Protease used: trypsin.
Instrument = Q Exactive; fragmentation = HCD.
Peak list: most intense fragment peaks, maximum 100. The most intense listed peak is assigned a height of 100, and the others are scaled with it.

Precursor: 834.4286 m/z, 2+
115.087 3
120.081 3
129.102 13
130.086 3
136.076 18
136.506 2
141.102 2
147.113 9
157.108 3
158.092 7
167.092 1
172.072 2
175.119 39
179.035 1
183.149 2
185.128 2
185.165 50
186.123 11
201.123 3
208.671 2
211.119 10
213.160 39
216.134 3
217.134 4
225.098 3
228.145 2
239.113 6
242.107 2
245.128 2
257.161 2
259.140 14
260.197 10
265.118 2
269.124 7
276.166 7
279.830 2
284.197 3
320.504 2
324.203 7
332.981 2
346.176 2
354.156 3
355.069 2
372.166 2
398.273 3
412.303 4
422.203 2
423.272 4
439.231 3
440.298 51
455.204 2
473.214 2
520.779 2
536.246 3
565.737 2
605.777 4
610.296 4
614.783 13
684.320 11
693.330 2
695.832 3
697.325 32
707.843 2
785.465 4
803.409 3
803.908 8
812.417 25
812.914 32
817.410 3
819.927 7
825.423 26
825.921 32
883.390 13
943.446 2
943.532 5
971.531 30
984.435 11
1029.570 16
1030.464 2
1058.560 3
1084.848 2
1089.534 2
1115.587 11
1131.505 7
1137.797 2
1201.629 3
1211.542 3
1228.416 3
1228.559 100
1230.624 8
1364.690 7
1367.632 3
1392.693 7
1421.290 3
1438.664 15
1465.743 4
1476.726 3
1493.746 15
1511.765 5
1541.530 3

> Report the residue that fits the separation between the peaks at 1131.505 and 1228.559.
The residue matching the gap of 97.054 is proline (P), residue mass 97.053.

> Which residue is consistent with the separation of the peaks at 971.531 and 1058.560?
Gap: 87.029 | Match: serine (S) | Residue mass: 87.032

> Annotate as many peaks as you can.
175.119 y1
276.166 y2
439.231 y3
610.296 y5
697.325 y6
883.390 y8
984.435 y9
1131.505 y10
1228.559 y11
614.783 y11++
213.160 b2
284.197 b3
440.298 b4
785.465 b7
971.531 b9
1058.560 b10
1115.587 b11
1392.693 b13
1493.746 b14
157.108 y1-H2O
158.092 y1-NH3
259.140 y2-NH3
422.203 y3-NH3
536.246 y4-NH3
1211.542 y11-NH3
605.777 y11-H2O++
1367.632 y12-NH3
684.320 y12-NH3++
1438.664 y13-NH3
423.272 b4-NH3
520.779 b10-H2O++
185.165 a2
412.303 a4
943.532 a9
1364.690 a13
1465.743 a14
825.423 precursor-H2O++
825.921 precursor-NH3++
172.072 int GN
185.128 int IA
217.134 int PF-CO
228.145 int AR
245.128 int PF
265.118 int YT
346.176 int PFT
120.081 immonium F
136.076 immonium Y

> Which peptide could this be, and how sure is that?
1. VIARPFTGESGNYTR [secure, 99%]

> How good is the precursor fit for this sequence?
Calculated m/z 834.4286 implies an error of 0.0 ppm.

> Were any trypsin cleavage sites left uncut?
No.